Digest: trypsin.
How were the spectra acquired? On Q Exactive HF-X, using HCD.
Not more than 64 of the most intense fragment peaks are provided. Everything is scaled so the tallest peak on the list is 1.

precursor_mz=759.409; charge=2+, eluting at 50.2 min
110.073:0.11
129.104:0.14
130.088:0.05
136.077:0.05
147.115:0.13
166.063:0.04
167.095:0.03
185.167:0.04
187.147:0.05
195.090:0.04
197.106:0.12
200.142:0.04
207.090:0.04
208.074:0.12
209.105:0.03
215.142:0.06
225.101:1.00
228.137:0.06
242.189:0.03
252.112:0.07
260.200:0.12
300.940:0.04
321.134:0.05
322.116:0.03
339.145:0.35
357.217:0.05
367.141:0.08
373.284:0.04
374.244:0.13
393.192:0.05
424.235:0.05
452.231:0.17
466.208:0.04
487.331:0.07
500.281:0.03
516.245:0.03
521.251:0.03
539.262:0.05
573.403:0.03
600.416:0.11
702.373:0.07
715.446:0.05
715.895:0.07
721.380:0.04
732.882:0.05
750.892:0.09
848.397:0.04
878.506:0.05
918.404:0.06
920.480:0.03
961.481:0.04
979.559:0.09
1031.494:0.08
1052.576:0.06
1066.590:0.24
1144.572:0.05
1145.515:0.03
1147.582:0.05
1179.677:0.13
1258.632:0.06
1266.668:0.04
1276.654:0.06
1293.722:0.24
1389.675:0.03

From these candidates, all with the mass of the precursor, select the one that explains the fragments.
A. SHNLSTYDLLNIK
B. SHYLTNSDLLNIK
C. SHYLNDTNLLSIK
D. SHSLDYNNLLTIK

The answer is A, SHNLSTYDLLNIK.

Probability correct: 99%
Annotation:
110.073	H immonium
129.104	y1-H2O
130.088	y1-NH3
136.077	Y immonium
147.115	y1
197.106	a2
200.142	internal-NL-CO
207.090	b2-H2O
225.101	b2
228.137	internal-NL
242.189	y2-H2O
252.112	internal-HN
260.200	y2
321.134	b3-H2O
322.116	b3-NH3
339.145	b3
357.217	y3-NH3
374.244	y3
424.235	a4
452.231	b4
487.331	y4
516.245	b9++
521.251	b5-H2O
539.262	b5
600.416	y5
715.446	y6
715.895	y12++
750.892	precursor-NH3++
878.506	y7
918.404	b8
979.559	y8
1031.494	b9
1066.590	y9
1144.572	b10
1179.677	y10
1258.632	b11
1293.722	y11